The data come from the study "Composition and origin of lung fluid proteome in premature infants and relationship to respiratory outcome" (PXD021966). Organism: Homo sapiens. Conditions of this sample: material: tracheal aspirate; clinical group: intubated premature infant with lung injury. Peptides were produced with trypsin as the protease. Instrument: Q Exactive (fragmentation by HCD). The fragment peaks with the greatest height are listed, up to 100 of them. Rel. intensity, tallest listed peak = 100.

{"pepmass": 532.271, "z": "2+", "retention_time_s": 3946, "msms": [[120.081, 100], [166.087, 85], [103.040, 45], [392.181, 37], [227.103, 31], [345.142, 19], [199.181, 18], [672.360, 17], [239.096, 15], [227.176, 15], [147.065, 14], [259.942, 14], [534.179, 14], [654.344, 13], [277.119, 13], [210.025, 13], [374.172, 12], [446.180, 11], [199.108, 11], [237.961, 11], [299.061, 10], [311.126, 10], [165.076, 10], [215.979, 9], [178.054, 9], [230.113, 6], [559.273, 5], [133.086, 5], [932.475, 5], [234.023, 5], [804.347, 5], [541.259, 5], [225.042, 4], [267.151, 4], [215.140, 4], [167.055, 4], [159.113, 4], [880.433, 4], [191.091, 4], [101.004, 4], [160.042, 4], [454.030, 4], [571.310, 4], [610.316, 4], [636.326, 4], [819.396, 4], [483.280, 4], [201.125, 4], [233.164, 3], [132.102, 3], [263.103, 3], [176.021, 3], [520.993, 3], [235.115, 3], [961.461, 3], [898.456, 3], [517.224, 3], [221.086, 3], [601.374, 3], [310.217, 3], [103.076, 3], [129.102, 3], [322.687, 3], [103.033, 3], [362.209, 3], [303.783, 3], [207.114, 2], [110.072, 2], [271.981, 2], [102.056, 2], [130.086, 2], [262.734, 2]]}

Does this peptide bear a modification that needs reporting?
No modifications to list.

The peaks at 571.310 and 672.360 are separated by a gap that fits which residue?
The gap is 101.050, which matches threonine (T), residue mass 101.048.

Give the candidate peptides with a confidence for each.
ILTQDTPEF - good

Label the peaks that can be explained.
imm. E 102.056 | imm. F 120.081 | y1 166.087 | internal TP 199.108 | a2 199.181 | internal LT 215.140 | internal PE 227.103 | b2 227.176 | internal TQ 230.113 | y2-H2O 277.119 | b3-H2O 310.217 | internal TQD 345.142 | y3-H2O 374.172 | y3 392.181 | b5 571.310 | b6-H2O 654.344 | b6 672.360 | b8 898.456

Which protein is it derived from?
BPI fold-containing family B member 1 (BPIFB1, Q8TDL5), residues 340 to 348.

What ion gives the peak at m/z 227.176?
The ion b2 gives the peak at m/z 227.176; it corresponds to the first 2 residues (IL), charge 1+.